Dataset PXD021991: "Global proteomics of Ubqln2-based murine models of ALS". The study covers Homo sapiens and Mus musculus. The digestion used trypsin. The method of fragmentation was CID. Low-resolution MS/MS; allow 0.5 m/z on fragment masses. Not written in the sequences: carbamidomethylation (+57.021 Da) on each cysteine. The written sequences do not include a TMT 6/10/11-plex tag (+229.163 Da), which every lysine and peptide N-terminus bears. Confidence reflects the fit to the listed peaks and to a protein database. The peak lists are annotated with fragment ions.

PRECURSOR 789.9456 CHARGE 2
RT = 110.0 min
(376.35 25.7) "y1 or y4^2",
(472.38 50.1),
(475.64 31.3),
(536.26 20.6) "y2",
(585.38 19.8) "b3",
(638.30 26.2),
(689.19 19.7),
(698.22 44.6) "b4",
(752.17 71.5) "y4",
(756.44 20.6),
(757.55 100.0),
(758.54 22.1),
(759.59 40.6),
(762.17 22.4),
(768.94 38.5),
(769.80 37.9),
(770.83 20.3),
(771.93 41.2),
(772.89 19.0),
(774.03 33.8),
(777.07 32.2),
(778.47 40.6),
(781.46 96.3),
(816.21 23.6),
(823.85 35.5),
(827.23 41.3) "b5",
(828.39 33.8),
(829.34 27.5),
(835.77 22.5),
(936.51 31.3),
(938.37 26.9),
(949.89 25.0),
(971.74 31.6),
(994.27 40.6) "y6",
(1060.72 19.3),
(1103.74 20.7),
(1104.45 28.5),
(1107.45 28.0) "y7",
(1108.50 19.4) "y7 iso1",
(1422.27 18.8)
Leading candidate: IEILESECK
Reliability: confident
Also possible: -
Theoretical neutral mass: 1577.8740 Da; Mass error: +1.7 ppm; Matched intensity: 23%; Backbone bonds with an ion: 5 of 8; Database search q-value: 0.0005; Measured neutral mass: 1577.877 Da